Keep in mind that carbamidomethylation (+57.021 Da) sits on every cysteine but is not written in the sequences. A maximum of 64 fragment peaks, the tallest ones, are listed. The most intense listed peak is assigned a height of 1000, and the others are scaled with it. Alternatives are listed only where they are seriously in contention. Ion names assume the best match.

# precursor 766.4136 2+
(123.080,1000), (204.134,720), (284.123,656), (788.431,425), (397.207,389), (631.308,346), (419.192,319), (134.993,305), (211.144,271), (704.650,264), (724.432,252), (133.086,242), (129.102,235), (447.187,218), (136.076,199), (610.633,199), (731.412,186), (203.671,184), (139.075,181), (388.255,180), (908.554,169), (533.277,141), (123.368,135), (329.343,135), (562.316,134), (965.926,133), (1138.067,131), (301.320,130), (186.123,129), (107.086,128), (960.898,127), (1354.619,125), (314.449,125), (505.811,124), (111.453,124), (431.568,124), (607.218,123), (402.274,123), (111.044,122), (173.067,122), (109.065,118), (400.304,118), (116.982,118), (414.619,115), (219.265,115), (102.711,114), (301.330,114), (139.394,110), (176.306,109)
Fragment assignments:
mz,ion
129.102,y1-H2O
136.076,Y immonium
186.123,y2-H2O
204.134,y2
211.144,b2
284.123,int(PAD)
388.255,y4
397.207,b4
447.187,int(PADY)
631.308,b6
724.432,y8-CH4SO
731.412,y7
788.431,y8
908.554,y10-CH4SO
Proposed peptides:
  LPADYAIGPM(+15.99)VAIGK (confidence 99%)
Mods: oxidation on M10
Elemental formula: C70H114N16O20S
Precursor error: +0.7 ppm
Explained intensity: 42%
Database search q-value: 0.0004
Protein: Protein DrgA (drgA, Q55233)
Residues: 163-177
Taxon: Synechocystis sp.
Observed mass: 1530.813 Da
Order taken from the database: L1-P2, A3-D4, Y5-A6, P9-V11, A12-I13, G14-K15

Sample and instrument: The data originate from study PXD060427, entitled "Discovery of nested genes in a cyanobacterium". The origin of the sample is Synechocystis sp. PCC 6803. Experimental condition: strain: PCC 6803; material: cells; genotype: wild type with plasmid pVZ322S expressing Chr1_116115-3xFLAG; treatment: bait: Chr1_116115-3xFLAG; time: 24 h after rhamnose induction; medium: CD medium (high-density cultivation); extract: anti-FLAG co-immunoprecipitation eluate. The protease here was trypsin. Spectra were acquired on Q Exactive HF. Multiply charged fragments may be listed at their singly charged m/z, since the data were charge-deconvoluted.